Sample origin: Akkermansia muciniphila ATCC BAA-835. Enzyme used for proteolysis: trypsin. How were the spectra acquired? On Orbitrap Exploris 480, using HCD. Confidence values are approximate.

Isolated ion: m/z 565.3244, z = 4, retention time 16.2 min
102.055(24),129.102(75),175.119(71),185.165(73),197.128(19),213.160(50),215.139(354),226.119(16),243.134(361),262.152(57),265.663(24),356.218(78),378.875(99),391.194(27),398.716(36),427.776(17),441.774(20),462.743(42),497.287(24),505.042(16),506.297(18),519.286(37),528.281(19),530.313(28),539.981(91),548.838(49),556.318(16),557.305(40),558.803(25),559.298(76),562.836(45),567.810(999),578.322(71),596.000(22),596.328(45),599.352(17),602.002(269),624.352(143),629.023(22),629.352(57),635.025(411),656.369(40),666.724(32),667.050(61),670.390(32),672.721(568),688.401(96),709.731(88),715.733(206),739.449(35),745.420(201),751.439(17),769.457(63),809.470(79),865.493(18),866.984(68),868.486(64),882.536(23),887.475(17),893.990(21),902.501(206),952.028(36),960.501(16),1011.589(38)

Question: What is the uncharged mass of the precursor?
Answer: The calculation (m/z − 1.00728) × 4 returns 2257.268 Da.

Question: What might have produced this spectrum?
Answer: LEIVADKNKIPLQHEAAGRR
Reliability: 99%

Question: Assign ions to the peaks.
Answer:
- 175.12: y(1)
- 530.31: y(5)
- 265.66: y(5) 2+
- 398.72: y(7) 2+
- 462.74: y(8) 2+
- 519.29: y(9) 2+
- 567.81: y(10) 2+
- 378.88: y(10) 3+
- 624.35: y(11) 2+
- 688.40: y(12) 2+
- 745.42: y(13) 2+
- 497.29: y(13) 3+
- 809.47: y(14) 2+
- 539.98: y(14) 3+
- 866.98: y(15) 2+
- 578.32: y(15) 3+
- 902.50: y(16) 2+
- 602.00: y(16) 3+
- 952.03: y(17) 2+
- 635.03: y(17) 3+
- 672.72: y(18) 3+
- 715.73: y(19) 3+
- 243.13: b(2)
- 356.22: b(3)
- 1011.59: b(9)
- 506.30: b(9) 2+
- 562.84: b(10) 2+
- 558.80: y(10)-H2O 2+
- 559.30: y(10)-NH3 2+
- 893.99: y(16)-NH3 2+
- 751.44: b(7)-H2O
- 215.14: a(2)
- 185.17: int IV-CO
- 213.16: int IV
- 102.06: imm(E)

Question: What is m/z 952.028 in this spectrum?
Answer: mz=952.028; ion=y(17) 2+; description=the last 17 residues (VADKNKIPLQHEAAGRR), charge 2+

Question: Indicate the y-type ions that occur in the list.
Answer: y1, y5, y7, y8, y9, y10, y11, y12, y13, y14, y15, y16, y17, y18 and y19.

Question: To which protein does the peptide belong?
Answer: Peptidase M42 family protein (Amuc_0537, B2UP05), residues 277 to 296.